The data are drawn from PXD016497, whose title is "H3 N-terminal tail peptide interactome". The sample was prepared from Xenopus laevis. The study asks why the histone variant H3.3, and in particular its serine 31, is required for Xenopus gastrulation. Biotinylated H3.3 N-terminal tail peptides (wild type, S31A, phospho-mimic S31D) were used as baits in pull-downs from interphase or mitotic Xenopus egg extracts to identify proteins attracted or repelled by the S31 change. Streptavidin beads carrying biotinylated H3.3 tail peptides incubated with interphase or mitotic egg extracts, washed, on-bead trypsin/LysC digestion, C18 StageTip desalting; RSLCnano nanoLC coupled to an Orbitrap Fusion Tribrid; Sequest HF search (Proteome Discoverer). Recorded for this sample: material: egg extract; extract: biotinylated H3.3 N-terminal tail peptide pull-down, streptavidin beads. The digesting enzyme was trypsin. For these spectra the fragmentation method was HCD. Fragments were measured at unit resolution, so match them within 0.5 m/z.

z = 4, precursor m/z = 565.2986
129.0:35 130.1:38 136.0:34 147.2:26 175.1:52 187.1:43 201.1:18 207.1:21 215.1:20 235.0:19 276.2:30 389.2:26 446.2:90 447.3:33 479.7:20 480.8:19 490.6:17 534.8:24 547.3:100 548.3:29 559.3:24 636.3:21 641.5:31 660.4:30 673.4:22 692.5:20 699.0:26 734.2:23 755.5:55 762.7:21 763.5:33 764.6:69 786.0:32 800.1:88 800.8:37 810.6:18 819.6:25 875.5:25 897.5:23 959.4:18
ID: MADFGVLHRNELSGALTGLTR
Match probability: 99%
Precursor mass error: +0.7 ppm
Share of listed intensity explained: 55%
Backbone bonds with an ion: 11 of 20
Peak assignments:
129.0 35 ?
130.1 38 ?
136.0 34 ?
147.2 26 ?
175.1 52 y1+
187.1 43 ?
201.1 18 ?
207.1 21 ?
215.1 20 ?
235.0 19 ?
276.2 30 y2+
389.2 26 y3+
446.2 90 y4+
447.3 33 y4+ M+1
479.7 20 ?
480.8 19 ?
490.6 17 ?
534.8 24 ?
547.3 100 y5+
548.3 29 y5+ M+1
559.3 24 y11++
636.3 21 ?
641.5 31 ?
660.4 30 y6+
673.4 22 ?
692.5 20 b12++
699.0 26 ?
734.2 23 ?
755.5 55 b14-H2O++
762.7 21 ?
763.5 33 ?
764.6 69 b14++
786.0 32 ?
800.1 88 b15++
800.8 37 ?
810.6 18 y15-H2O++
819.6 25 y15++
875.5 25 y9+
897.5 23 y17++
959.4 18 ?